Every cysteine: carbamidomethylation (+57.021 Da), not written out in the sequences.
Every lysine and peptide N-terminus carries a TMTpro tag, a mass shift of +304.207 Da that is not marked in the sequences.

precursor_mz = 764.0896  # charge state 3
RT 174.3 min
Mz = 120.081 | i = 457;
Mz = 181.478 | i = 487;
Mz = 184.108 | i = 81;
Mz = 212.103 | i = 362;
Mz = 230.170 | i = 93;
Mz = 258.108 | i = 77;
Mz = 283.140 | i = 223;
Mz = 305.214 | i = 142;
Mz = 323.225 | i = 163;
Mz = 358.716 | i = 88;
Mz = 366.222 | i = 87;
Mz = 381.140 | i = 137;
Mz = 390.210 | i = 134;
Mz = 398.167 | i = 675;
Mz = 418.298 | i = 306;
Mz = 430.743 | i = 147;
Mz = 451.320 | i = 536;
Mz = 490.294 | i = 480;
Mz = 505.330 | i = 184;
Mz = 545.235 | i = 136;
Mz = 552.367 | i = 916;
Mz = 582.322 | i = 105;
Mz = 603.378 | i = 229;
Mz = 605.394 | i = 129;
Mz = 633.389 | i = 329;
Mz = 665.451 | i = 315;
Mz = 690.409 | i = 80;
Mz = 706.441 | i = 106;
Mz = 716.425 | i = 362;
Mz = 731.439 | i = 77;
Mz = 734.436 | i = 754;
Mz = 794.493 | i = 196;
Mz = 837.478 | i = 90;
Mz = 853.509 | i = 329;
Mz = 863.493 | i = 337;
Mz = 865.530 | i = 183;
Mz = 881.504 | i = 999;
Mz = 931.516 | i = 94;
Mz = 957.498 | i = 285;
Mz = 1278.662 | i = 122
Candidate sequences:
#1 LSQTFPNADFAEITK | 99%
Elemental formula: C92[13C]14H166N20[15N]4O31
Monoisotopic mass: 2289.2502 Da
Precursor mass error: -1.4 ppm
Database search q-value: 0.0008
Source protein: Albumin (Alb, P07724)
Protein positions: 243-257
Peak labels:
Mz = 120.081 | i = 457 | id = immonium F;
Mz = 181.478 | i = 487 | id = n/a;
Mz = 184.108 | i = 81 | id = internal PN-CO;
Mz = 212.103 | i = 362 | id = internal PN;
Mz = 230.170 | i = 93 | id = n/a;
Mz = 258.108 | i = 77 | id = n/a;
Mz = 283.140 | i = 223 | id = internal PNA;
Mz = 305.214 | i = 142 | id = tag ion;
Mz = 323.225 | i = 163 | id = n/a;
Mz = 358.716 | i = 88 | id = n/a;
Mz = 366.222 | i = 87 | id = n/a;
Mz = 381.140 | i = 137 | id = n/a;
Mz = 390.210 | i = 134 | id = n/a;
Mz = 398.167 | i = 675 | id = internal PNAD;
Mz = 418.298 | i = 306 | id = b1;
Mz = 430.743 | i = 147 | id = n/a;
Mz = 451.320 | i = 536 | id = y1;
Mz = 490.294 | i = 480 | id = n/a;
Mz = 505.330 | i = 184 | id = b2;
Mz = 545.235 | i = 136 | id = internal PNADF;
Mz = 552.367 | i = 916 | id = y2;
Mz = 582.322 | i = 105 | id = n/a;
Mz = 603.378 | i = 229 | id = n/a;
Mz = 605.394 | i = 129 | id = a3;
Mz = 633.389 | i = 329 | id = b3;
Mz = 665.451 | i = 315 | id = y3;
Mz = 690.409 | i = 80 | id = n/a;
Mz = 706.441 | i = 106 | id = a4;
Mz = 716.425 | i = 362 | id = b4-H2O;
Mz = 731.439 | i = 77 | id = n/a;
Mz = 734.436 | i = 754 | id = b4;
Mz = 794.493 | i = 196 | id = y4;
Mz = 837.478 | i = 90 | id = n/a;
Mz = 853.509 | i = 329 | id = a5;
Mz = 863.493 | i = 337 | id = b5-H2O;
Mz = 865.530 | i = 183 | id = y5;
Mz = 881.504 | i = 999 | id = b5;
Mz = 931.516 | i = 94 | id = n/a;
Mz = 957.498 | i = 285 | id = n/a;
Mz = 1278.662 | i = 122 | id = b9

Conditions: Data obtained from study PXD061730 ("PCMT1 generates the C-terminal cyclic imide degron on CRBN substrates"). The study covers Homo sapiens and Mus musculus. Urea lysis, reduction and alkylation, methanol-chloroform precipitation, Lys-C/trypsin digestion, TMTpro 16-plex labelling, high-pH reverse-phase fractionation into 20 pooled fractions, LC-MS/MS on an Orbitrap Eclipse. Experimental condition: run type: fraction series; material: hippocampus; tmt channels: wild type and Crbn knockout mice (4 each); fraction: 14. Peptides were generated by digestion with trypsin. Instrument used: Orbitrap Eclipse. Fragmentation used: HCD.